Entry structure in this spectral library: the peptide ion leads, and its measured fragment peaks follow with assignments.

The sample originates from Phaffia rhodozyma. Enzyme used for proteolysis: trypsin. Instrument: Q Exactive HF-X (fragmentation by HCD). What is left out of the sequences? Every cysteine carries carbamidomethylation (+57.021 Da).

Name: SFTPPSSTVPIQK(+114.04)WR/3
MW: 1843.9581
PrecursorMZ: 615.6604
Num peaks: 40
120.081 46 immonium F
136.076 6
171.113 12
175.119 11 y1+
176.107 5
183.149 10
191.118 27
207.113 58 a2+
219.113 59
221.128 8
235.107 30 b2+
249.123 8
262.118 5
273.160 5
332.197 5
336.154 9 b3+
341.218 18
361.198 6 y2+
375.203 9
389.218 11
452.215 5
460.291 10
471.269 27 y6++
507.290 11
543.324 48
569.292 13 internal PPSSTV
603.335 10 y3+
657.367 21
670.340 5
704.374 5
731.395 26 y4+
744.399 100
755.412 47 y12++
787.359 5 b8-H2O+
843.468 25
900.489 91
941.531 54 y6+
1013.573 34
1084.610 5
1412.763 6 y11+
Confidence in the match: high

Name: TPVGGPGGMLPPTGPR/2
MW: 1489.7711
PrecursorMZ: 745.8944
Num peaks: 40
129.102 9
169.134 14 internal PV-CO
171.113 27 a2+
171.149 10
197.128 12 internal PV
199.108 37 b2+
280.166 11 b3-H2O+
298.176 24 b3+
307.143 7
311.171 9 internal PVGG
329.193 8 y3+
342.213 7
355.197 14 b4+
370.209 7
394.208 15 b5-H2O+
412.219 20 b5+
441.282 8
488.319 14
522.234 11
527.295 8 y5+
540.288 13 y11++
570.269 7
624.346 100 y6+
635.318 7
637.870 8
695.368 27 y15++
736.887 15 prec-H2O++
737.442 17
738.432 8
867.438 14 b10+
868.468 13 y8+
902.471 7
925.488 13 y9+
950.441 20
982.513 12 y10+
1049.507 17
1079.565 53 y11+
1136.584 28 y12+
1193.609 75 y13+
1292.678 22 y14+
Confidence in the match: high

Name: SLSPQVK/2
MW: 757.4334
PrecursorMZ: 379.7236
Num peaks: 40
110.071 16
120.081 4
129.102 23 y1-H2O+
130.086 3 y1-NH3+
143.118 3
147.113 5 y1+
157.097 10
157.133 4
173.128 100 a2+
175.119 8
181.108 13
185.129 3
187.144 6
201.123 24 b2+
209.103 17
218.150 3
226.118 9 internal PQ
228.134 4 internal QV
229.154 2 y2-NH3+
246.181 6 y2+
266.958 7
270.661 3 y5-H2O++
295.140 5 internal SPQ-H2O
313.150 7 internal SPQ
325.187 4 internal PQV
356.229 4 y3-H2O+
357.213 5 y3-NH3+
374.239 5 y3+
384.224 4
385.219 4
412.219 9 internal SPQV
460.288 5
461.764 3
471.292 21 y4+
531.325 12
540.314 8 y5-H2O+
550.280 24
558.324 48 y5+
602.361 14
621.317 7
Confidence in the match: high

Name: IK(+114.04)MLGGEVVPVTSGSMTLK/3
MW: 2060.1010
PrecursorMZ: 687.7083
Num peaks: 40
120.081 8
136.076 5
147.113 7 y1+
169.133 42 internal VP-CO
197.128 27 internal VP
199.180 20
227.175 10
298.176 8 internal PVT
341.218 11
422.222 8 b7++
430.266 16
487.269 7 b3+
501.767 12 y10-H2O++
510.773 40 y10++
531.313 5
569.752 5
600.355 6 b4+
602.350 11
636.339 10 y6+
661.407 5
714.396 6 b6+
723.370 18 y7+
743.338 6
772.457 15
824.418 56 y8+
829.424 6
843.438 56 b7+
857.418 6
861.522 12
862.526 14
919.526 6
923.485 13 y9+
942.507 51 b8+
960.591 7
961.594 9
1002.524 6 y10-H2O+
1020.539 100 y10+
1032.630 8
1041.576 16 b9+
1148.595 11
Confidence in the match: high